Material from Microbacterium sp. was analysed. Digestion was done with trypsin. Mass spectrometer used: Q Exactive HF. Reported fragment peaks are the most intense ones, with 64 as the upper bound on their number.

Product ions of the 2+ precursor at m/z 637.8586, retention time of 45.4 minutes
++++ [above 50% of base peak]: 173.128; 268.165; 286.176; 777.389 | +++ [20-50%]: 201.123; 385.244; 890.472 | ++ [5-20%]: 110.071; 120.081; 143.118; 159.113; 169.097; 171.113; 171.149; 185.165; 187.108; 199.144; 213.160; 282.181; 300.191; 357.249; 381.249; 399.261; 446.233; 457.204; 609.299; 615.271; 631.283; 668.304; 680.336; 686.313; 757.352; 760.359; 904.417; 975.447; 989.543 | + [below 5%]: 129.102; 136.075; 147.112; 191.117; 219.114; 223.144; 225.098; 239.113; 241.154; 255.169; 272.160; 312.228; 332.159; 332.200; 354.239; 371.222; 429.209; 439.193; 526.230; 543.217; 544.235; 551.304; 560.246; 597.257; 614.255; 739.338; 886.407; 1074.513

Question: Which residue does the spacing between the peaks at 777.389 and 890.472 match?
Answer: Peak-to-peak difference 113.083; matches leucine or isoleucine (L/I), residue mass 113.084.

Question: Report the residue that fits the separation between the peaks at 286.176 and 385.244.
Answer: The gap equals 99.068 and corresponds to valine (V), which has a residue mass of 99.068.

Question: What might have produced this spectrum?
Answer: {"VSVVIPAYNNAK": 0.99}

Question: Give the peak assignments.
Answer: 147.112 (y(1)+), 446.233 (y(4)+), 609.299 (y(5)+), 680.336 (y(6)+), 777.389 (y(7)+), 890.472 (y(8)+), 989.543 (y(9)+), 187.108 (b(2)+), 286.176 (b(3)+), 385.244 (b(4)+), 129.102 (y(1)-H2O+), 201.123 (y(2)-NH3+), 429.209 (y(4)-NH3+), 332.159 (y(6)-NH3++), 760.359 (y(7)-NH3+), 169.097 (b(2)-H2O+), 268.165 (b(3)-H2O+), 159.113 (a(2)+), 357.249 (a(4)+), 171.149 (VV-CO internal), 185.165 (VI-CO internal), 199.144 (VV internal), 213.160 (VI internal), 282.181 (IPA internal), 312.228 (VVI internal), 381.249 (VIPA internal), 399.261 (SVVI internal), 560.246 (PAYNN internal), 631.283 (PAYNNA internal), 136.075 (Imm-Y)
Probable second peptide in the scan: SIVAFAAASHTEA (2+, m/z 637.82): 300.191 (b(3)+), 457.204 (y(4)+), 544.235 (y(5)+), 615.271 (y(6)+), 686.313 (y(7)+), 757.352 (y(8)+), 904.417 (y(9)+), 975.447 (y(10)+)